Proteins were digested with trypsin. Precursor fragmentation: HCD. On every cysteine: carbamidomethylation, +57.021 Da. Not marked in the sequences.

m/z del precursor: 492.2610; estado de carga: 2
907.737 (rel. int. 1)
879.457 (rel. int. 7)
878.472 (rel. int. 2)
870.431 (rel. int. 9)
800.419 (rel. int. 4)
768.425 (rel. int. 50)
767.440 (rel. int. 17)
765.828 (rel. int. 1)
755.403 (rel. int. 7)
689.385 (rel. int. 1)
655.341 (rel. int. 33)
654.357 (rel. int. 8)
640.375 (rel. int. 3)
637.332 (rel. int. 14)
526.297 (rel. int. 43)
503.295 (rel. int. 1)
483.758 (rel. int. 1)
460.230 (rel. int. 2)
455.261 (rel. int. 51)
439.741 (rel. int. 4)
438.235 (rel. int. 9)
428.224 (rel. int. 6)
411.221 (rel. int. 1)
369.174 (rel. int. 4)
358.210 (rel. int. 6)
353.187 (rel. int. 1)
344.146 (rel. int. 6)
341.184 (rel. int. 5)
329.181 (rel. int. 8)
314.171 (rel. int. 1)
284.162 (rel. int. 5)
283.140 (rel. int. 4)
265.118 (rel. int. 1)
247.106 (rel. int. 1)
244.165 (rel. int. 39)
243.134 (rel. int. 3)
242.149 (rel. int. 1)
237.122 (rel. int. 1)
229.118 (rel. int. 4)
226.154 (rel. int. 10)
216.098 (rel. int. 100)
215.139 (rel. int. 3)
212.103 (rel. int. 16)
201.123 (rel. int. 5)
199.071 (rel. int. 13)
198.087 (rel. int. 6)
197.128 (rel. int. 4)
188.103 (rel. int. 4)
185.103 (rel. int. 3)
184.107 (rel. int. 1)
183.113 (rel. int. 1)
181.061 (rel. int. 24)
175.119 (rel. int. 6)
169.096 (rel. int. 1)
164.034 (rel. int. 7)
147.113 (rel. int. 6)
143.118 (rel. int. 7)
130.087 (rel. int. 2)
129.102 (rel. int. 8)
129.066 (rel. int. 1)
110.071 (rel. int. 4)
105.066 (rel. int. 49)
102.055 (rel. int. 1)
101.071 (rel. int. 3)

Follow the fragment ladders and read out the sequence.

At charge 2+, a precursor m/z of 492.2610 gives a neutral mass of 982.507 Da.

y series, C-terminal residue first, counted from water plus a proton (19.018):
y1 147.113: +128.095 = K
y2 244.165: +97.052 = P
y3 358.210: +114.045 = N
y4 455.261: +97.051 = P
y5 526.297: +71.036 = A
y6 655.341: +129.044 = tentatively E
y7 768.425: +113.084 = L/I
The gap from the last y ion to the whole peptide (MH+) is 215.09, which corresponds to tentatively N + T, or Q + S, order unknown

b ions: N-terminus first, starting mass one proton (1.007):
b2 216.098: +215.091 = tentatively N + T, or Q + S, order unknown
b3 329.181: +113.083 = L/I

So far the sequence reads <gap 215.091>L<gap 129.044>APNPK, with masses in place of the unread parts. Each L may be isoleucine.

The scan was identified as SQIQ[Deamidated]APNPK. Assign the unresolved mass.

SQ weighs 215.091, for the gap of 215.091.
Q[Deamidated] weighs 129.043, for the gap of 129.044.
Its calculated mass is 982.508 Da, and the precursor gives 982.507.

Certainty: secure, 99%
Peak identities: 216.098 is b2, 455.261 is y4, 768.425 is y7, 526.297 is y5, 244.165 is y2, 655.341 is y6, 212.103 is int(PN), 199.071 is b2-NH3, 226.154 is y2-H2O, 438.235 is y4-NH3, 129.102 is y1-H2O, 329.181 is b3, 879.457 is y8-NH3, 147.113 is y1, 198.087 is b2-H2O, 358.210 is y3, 341.184 is y3-NH3, 283.140 is int(APN), 188.103 is a2, 215.139 is int(IQ[Deamidated]-CO), 243.134 is int(IQ[Deamidated]), 101.071 is immonium Q, 130.087 is y1-NH3, 314.171 is int(IQ[Deamidated]A), 242.149 is int(QI), 184.107 is int(PN-CO), 411.221 is int(IQ[Deamidated]AP), 169.096 is int(AP)